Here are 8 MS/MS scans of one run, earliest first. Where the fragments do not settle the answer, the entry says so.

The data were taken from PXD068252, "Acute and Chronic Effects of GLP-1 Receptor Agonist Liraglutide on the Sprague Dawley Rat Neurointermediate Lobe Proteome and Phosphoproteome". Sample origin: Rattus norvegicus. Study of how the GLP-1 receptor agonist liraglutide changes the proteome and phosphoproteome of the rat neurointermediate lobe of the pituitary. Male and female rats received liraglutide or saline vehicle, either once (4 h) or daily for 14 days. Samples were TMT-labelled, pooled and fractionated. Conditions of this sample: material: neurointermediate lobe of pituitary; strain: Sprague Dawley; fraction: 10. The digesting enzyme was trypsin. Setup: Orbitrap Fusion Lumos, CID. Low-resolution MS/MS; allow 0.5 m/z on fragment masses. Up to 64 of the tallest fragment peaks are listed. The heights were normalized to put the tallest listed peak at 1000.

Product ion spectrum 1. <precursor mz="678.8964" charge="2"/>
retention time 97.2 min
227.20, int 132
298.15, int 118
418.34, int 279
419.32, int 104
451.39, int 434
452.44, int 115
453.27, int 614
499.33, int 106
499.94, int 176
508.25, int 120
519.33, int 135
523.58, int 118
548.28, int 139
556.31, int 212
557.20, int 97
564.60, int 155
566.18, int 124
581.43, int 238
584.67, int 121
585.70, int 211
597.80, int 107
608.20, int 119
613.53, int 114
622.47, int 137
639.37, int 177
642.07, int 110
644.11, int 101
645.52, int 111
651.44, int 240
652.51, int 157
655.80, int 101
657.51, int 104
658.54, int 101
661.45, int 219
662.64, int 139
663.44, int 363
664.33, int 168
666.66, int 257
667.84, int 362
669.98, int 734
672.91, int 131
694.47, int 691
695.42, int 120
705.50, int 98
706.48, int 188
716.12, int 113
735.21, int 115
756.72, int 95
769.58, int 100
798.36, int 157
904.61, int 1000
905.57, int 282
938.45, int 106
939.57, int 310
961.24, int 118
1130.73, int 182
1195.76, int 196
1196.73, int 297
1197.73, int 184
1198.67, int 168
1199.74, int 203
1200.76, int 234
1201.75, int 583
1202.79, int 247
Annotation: 227.20 [y2+]; 418.34 [b1+]; 419.32 [b1+ M+1]; 453.27 [y4+]; 581.43 [b2+]; 663.44 [y6+]; 664.33 [y6+ M+1]; 669.98 [precursor-H2O++]; 694.47 [b3+]; 695.42 [b3+ M+1]; 904.61 [b5+]; 905.57 [b5+ M+1]; 939.57 [y8+]; 1130.73 [b7+]; 1201.75 [b8+]; 1202.79 [b8+ M+1]
Top hit: (tmtpro)-IYIPLPEAH
Probability correct: 0.99
Other contenders: none
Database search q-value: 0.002 | Protein's organism: Rattus norvegicus | Cleavage: one end was not made by the enzyme

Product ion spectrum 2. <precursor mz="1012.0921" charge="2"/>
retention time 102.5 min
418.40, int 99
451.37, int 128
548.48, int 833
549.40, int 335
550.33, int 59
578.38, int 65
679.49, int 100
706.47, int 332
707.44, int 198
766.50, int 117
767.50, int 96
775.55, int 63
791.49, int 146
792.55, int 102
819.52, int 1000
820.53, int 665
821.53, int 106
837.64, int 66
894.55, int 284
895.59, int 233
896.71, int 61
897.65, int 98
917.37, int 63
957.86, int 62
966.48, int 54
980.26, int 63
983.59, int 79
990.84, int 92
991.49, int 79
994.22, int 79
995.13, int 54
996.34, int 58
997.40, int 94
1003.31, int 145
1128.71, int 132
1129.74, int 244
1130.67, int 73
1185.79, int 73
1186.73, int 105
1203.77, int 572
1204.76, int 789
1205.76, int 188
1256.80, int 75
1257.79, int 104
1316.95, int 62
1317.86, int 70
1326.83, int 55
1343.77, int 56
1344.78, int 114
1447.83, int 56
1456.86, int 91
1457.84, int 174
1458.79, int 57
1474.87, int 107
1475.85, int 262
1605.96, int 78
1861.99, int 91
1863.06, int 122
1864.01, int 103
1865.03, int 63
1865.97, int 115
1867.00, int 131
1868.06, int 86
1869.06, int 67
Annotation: 418.40 [b1+]; 451.37 [y1+]; 548.48 [y2+]; 549.40 [y2+ M+1]; 578.38 [b2+]; 679.49 [y3+]; 706.47 [b3+]; 707.44 [b3+ M+1]; 766.50 [y4+]; 791.49 [a4+]; 819.52 [b4+]; 820.53 [b4+ M+1]; 837.64 [y5+]; 894.55 [y6+]; 1128.71 [b7+]; 1186.73 [y9-NH3+]; 1203.77 [y9+]; 1256.80 [b9+]; 1316.95 [y10+]; 1326.83 [b10-NH3+]; 1343.77 [b10+]; 1456.86 [b11-H2O+]; 1457.84 [b11-NH3+]; 1458.79 [b11-NH3+ M+1]; 1474.87 [b11+]
Top hit: (tmtpro)-LC(cam)QIPVLGASMPK(tmtpro) isolated at M+1
Probability correct: 0.98
Other contenders: none
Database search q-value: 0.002 | Protein's organism: Rattus norvegicus

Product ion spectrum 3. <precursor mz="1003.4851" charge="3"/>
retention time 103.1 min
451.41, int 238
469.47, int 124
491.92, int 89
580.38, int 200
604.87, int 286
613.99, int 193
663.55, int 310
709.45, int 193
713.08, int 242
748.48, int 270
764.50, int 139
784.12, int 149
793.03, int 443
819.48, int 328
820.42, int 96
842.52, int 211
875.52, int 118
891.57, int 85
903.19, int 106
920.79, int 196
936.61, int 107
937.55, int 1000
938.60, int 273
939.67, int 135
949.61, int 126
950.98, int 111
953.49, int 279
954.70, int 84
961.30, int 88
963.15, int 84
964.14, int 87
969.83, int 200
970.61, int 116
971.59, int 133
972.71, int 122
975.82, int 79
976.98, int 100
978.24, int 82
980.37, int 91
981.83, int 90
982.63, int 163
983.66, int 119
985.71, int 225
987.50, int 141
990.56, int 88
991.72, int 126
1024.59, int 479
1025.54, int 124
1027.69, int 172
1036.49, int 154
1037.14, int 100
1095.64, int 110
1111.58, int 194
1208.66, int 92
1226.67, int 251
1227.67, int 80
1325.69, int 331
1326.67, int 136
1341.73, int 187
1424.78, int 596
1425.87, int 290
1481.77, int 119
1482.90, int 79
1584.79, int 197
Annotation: 451.41 [y1+]; 469.47 [y5++]; 580.38 [y2+]; 613.99 [y7++ or b8++]; 663.55 [b9++]; 709.45 [y3+]; 713.08 [b10++]; 748.48 [b4+]; 764.50 [y10++]; 793.03 [y11++]; 819.48 [b5+]; 820.42 [b5+ M+1]; 842.52 [y12++]; 937.55 [y5+]; 938.60 [y5+ M+1]; 949.61 [y14++]; 982.63 [b6+]; 983.66 [b6+ M+1]; 1024.59 [y6+]; 1025.54 [y6+ M+1]; 1027.69 [b16-H2O++]; 1036.49 [b16++]; 1095.64 [y16++]; 1111.58 [b7+]; 1208.66 [b8-H2O+ or y7-H2O+]; 1226.67 [y7+ or b8+]; 1325.69 [b9+]; 1326.67 [b9+ M+1]; 1341.73 [y8+]; 1424.78 [b10+]; 1425.87 [b10+ M+1]; 1481.77 [b11+]; 1482.90 [b11+ M+1]; 1584.79 [y11+]
Top hit: (tmtpro)-TN(deam)NIAYEDVVGGEDW(ox)SPMEEK(tmtpro)
Probability correct: 0.85
Other contenders: (tmtpro)-TN(deam)NIAYEDVVGGEDWSPM(ox)EEK(tmtpro) (confidence 0.05); (tmtpro)-TNN(deam)IAYEDVVGGEDWSPM(ox)EEK(tmtpro) (confidence 0.05)
The fragments leave the site open.

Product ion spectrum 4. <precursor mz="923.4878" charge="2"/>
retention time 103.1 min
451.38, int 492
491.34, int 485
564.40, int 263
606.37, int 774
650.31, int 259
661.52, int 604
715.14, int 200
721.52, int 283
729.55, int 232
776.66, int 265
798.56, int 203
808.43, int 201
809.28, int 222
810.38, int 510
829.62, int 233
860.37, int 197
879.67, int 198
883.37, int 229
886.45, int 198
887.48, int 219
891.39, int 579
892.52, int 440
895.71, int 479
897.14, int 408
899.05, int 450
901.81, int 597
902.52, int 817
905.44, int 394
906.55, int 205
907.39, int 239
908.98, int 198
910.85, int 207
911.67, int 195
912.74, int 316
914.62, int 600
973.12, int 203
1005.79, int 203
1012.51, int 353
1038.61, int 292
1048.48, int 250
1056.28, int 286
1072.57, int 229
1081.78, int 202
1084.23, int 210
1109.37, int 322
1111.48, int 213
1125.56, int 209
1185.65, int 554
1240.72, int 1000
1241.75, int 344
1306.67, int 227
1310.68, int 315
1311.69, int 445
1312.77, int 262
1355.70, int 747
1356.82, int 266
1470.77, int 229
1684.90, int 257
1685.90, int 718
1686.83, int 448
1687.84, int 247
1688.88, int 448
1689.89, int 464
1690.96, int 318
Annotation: 491.34 [b2+]; 606.37 [b3+]; 650.31 [y6+]; 721.52 [y7+]; 808.43 [b5+]; 891.39 [y9+]; 914.62 [precursor-H2O++]; 1012.51 [b7+]; 1038.61 [y10+]; 1125.56 [b8+]; 1240.72 [y12+]; 1241.75 [y12+ M+1]; 1306.67 [b11-H2O+]; 1355.70 [y13+]; 1356.82 [y13+ M+1]; 1470.77 [y14+]
Top hit: (tmtpro)-AN(deam)DTTFGLAAGVFTR
Probability correct: 0.99
Other contenders: none
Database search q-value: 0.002 | Protein's organism: Rattus norvegicus

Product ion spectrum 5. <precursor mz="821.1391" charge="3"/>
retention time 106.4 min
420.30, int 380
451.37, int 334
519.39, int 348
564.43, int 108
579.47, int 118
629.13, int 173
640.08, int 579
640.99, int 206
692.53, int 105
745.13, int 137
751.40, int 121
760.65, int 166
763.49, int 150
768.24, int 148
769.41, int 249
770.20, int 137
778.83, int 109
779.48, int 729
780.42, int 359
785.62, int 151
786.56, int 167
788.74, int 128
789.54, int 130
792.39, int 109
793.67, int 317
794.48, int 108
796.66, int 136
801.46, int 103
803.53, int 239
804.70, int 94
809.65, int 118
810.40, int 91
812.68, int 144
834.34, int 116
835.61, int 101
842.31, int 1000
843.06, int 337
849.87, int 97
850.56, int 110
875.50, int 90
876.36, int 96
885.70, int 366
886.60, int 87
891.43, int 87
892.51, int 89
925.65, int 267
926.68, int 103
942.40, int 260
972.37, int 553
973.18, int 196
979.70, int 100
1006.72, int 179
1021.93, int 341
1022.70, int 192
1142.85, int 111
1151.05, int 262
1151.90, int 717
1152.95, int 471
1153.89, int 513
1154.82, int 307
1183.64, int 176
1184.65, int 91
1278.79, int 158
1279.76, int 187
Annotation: 420.30 [b1+]; 451.37 [y1+]; 519.39 [b2+]; 579.47 [y2+]; 640.08 [y9++]; 692.53 [y3+]; 745.13 [y11++]; 763.49 [y4+]; 779.48 [b4+]; 780.42 [b4+ M+1]; 793.67 [y12++]; 842.31 [y13++]; 885.70 [b14++]; 942.40 [b15++]; 972.37 [y15++]; 1021.93 [y16++]; 1183.64 [b8+]; 1184.65 [b8+ M+1]; 1278.79 [y9+]
Top hit: (tmtpro)-DVPYPPPLPPAVEAIQK(tmtpro) with a sodium ion in place of a proton (+21.982 Da); the site is not settled
Probability correct: 0.90
Other contenders: none

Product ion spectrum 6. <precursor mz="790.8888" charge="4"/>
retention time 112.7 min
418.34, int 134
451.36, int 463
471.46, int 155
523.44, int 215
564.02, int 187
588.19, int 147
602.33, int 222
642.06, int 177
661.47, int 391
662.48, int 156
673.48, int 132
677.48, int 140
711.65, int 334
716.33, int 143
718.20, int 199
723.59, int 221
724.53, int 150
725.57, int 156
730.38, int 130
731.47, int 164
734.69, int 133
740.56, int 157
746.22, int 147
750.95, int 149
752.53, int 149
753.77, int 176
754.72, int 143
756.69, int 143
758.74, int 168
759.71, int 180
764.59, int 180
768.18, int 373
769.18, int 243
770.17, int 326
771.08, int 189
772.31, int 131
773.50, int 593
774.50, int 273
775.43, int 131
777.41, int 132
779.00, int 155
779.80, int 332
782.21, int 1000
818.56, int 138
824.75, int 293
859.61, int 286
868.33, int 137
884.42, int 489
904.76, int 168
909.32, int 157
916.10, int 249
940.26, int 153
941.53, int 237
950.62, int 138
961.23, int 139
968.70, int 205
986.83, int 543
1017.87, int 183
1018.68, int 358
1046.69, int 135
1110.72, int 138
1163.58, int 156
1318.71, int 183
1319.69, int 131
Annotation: 418.34 [b1+]; 451.36 [y1+]; 471.46 [y7++]; 564.02 [y10++]; 602.33 [y2+]; 642.06 [y12++]; 661.47 [b9++]; 673.48 [y3+]; 677.48 [y13++]; 730.38 [y4+]; 859.61 [b5+]; 884.42 [y6+]; 904.76 [b13++]; 940.26 [b14++]; 941.53 [y7+]; 968.70 [b15++]; 1046.69 [b17++]; 1110.72 [b19++]
Top hit: (tmtpro)-LQEALDAEM(ox)LEDEAGVGGAGPGGAC(triox)K(tmtpro)
Probability correct: 0.40
Other contenders: none

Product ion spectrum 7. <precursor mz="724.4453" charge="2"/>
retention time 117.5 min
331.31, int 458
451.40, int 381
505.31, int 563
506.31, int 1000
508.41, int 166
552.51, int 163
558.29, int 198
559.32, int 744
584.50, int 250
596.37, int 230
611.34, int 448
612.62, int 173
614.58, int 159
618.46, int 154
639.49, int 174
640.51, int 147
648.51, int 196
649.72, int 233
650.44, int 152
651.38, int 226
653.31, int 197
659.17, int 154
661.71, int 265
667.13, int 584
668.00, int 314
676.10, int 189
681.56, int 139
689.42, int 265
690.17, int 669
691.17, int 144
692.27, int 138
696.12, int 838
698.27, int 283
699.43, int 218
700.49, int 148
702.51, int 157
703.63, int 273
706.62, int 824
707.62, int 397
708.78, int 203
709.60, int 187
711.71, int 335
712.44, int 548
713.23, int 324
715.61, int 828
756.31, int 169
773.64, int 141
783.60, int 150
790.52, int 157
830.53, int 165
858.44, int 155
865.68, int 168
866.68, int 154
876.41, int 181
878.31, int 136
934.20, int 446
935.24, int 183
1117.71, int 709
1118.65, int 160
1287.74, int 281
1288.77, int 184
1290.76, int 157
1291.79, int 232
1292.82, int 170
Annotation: 331.31 [y3+]; 505.31 [b2+]; 559.32 [y5+]; 618.46 [b3+]; 689.42 [b4+]; 715.61 [precursor-H2O++]; 830.53 [y8+]; 1117.71 [b8+]; 1118.65 [b8+ M+1]
Top hit: (tmtpro)-SLLASLLDGVR
Probability correct: 0.60
Other contenders: none

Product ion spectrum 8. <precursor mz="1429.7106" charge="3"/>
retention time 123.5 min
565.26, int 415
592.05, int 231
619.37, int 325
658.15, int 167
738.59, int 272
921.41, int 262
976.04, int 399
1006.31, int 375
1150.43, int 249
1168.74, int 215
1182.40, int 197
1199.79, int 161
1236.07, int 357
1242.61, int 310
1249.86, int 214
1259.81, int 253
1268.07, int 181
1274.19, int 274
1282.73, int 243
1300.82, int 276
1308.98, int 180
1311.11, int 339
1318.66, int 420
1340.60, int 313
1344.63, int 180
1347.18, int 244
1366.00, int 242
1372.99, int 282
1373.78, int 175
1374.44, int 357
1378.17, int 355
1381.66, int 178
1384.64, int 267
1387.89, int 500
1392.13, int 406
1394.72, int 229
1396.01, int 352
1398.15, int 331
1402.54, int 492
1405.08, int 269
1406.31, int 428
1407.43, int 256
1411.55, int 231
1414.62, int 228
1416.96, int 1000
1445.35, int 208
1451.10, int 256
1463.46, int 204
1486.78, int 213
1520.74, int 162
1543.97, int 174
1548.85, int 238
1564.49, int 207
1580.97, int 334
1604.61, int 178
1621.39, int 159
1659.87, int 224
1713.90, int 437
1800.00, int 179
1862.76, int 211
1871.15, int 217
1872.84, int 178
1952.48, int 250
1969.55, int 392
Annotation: 921.41 [b6+]; 1006.31 [b16++]; 1242.61 [y29+++]; 1268.07 [b20++]; 1282.73 [b9+]; 1308.98 [y19++]; 1344.63 [y20++]; 1387.89 [y21++]; 1406.31 [b22++]; 1543.97 [y24-H2O++]
Top hit: (tmtpro)-GTVYPVVYVDDSAILDC(cam)Q(deam)FSEFYHTPPPGFEK(tmtpro)
Probability correct: 0.40
Other contenders: none